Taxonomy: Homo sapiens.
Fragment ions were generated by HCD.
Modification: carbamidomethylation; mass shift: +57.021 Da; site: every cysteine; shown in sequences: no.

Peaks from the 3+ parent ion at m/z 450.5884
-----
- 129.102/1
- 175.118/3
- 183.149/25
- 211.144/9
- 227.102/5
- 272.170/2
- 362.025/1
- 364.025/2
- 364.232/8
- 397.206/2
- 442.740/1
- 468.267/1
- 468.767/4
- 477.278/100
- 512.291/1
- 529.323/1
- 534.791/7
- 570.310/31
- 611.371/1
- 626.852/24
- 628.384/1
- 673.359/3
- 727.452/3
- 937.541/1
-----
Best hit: PLADPEVVTRPR
Certainty: 99%
Not ruled out: none
Molecular formula: C59H100N18O18; Theoretical neutral mass: 1348.7463 Da; Precursor error: -2.2 ppm; Matched intensity: 96%; Source protein: Rho GTPase-activating protein SYDE1 (SYDE1, Q6ZW31)
Peak labels:
175.118 → y1
272.170 → y2
529.323 → y4
628.384 → y5
727.452 → y6
364.232 → y6++
477.278 → y8++
534.791 → y9++
570.310 → y10++
626.852 → y11++
211.144 → b2
397.206 → b4
512.291 → y4-NH3
468.267 → y8-H2O++
468.767 → y8-NH3++
183.149 → a2
227.102 → internal PE